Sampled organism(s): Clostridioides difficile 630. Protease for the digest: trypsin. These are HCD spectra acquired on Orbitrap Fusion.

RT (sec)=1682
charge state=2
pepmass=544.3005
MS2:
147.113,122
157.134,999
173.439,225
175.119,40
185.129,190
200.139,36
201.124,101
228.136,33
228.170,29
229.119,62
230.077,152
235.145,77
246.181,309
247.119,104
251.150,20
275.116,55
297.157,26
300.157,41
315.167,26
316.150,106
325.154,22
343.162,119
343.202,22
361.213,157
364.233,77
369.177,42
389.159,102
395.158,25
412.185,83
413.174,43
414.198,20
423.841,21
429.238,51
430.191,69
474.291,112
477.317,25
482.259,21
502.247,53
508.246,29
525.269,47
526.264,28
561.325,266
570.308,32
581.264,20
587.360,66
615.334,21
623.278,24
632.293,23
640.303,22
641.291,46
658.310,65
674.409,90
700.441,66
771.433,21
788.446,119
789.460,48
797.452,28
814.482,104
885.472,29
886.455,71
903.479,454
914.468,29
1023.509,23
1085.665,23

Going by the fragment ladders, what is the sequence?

Neutral mass 1086.586 Da (precursor m/z 544.3005, 2+).

y series, reading in from the C-terminus, initial value water plus a proton (19.018):
y1 147.113: +128.095 = K
y2 246.181: +99.068 = V
y3 361.213: +115.032 = D
y4 474.291: +113.078 = L/I
y5 561.325: +87.034 = S
y6 674.409: +113.084 = L/I
y7 788.446: +114.037 = N
y8 903.479: +115.033 = D
Subtract the last y ion from the whole peptide (MH+): 184.11 = possibly A + L/I (order not shown)

b series | from N-terminus | start H+ (1.007):
b2 185.129: +184.122 = possibly A + L/I (order not shown)
b3 300.157: +115.028 = D
b4 414.198: +114.041 = N

Putting the steps together: {184.122}DNLSLDVK. This is not a full sequence. L = Leu or Ile.

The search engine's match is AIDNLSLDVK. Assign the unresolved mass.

AI weighs 184.121, for the gap of 184.122.
The whole peptide comes to 1086.592 Da, against 1086.586 measured.

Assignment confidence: high
Ion assignments: 147.11 (y1+), 157.13 (a2+), 185.13 (b2+), 200.14 (NL-CO internal), 201.12 (LS internal), 228.14 (NL internal), 228.17 (y2-H2O+), 229.12 (ID internal), 230.08 (DN internal), 246.18 (y2+), 297.16 (NLS-H2O internal), 300.16 (b3+), 315.17 (NLS internal), 316.15 (SLD internal), 343.16 (IDN internal), 361.21 (y3+), 414.20 (b4+), 429.24 (LSLD internal), 430.19 (DNLS internal), 474.29 (y4+), 561.33 (y5+), 674.41 (y6+), 788.45 (y7+), 885.47 (y8-H2O+), 886.46 (y8-NH3+), 903.48 (y8+)